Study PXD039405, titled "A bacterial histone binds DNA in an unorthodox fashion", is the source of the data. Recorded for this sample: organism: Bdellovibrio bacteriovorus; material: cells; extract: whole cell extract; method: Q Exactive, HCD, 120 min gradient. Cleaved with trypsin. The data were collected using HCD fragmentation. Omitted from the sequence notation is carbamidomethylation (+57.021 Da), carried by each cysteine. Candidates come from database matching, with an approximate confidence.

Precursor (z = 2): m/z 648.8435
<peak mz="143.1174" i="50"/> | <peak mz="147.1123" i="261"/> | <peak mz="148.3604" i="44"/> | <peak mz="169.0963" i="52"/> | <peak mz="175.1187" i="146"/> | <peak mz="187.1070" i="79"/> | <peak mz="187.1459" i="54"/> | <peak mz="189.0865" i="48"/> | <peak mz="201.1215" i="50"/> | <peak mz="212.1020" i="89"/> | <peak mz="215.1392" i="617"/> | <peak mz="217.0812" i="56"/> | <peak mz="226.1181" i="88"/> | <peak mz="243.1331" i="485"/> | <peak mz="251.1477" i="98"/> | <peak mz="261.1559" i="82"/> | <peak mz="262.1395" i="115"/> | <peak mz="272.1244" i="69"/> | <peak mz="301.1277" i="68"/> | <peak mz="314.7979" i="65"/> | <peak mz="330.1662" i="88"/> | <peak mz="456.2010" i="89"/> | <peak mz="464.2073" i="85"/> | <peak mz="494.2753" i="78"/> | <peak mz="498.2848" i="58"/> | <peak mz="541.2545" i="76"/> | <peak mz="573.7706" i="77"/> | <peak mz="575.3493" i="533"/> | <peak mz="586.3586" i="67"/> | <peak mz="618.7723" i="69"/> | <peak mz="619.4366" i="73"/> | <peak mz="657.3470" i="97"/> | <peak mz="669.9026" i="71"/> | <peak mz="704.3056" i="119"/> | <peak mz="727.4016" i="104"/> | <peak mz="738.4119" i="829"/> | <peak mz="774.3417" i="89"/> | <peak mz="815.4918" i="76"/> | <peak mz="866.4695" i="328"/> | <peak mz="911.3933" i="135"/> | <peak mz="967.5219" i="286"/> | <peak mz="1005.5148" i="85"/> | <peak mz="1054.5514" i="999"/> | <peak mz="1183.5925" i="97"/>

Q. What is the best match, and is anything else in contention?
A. LESTQYSTLVR (99%)

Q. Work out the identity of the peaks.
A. 175.1187 y1, 575.3493 y5, 738.4119 y6, 866.4695 y7, 967.5219 y8, 1054.5514 y9, 1183.5925 y10, 243.1331 b2, 330.1662 b3, 215.1392 a2, 189.0865 int ST, 217.0812 int ES

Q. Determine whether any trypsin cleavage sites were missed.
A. No site was missed.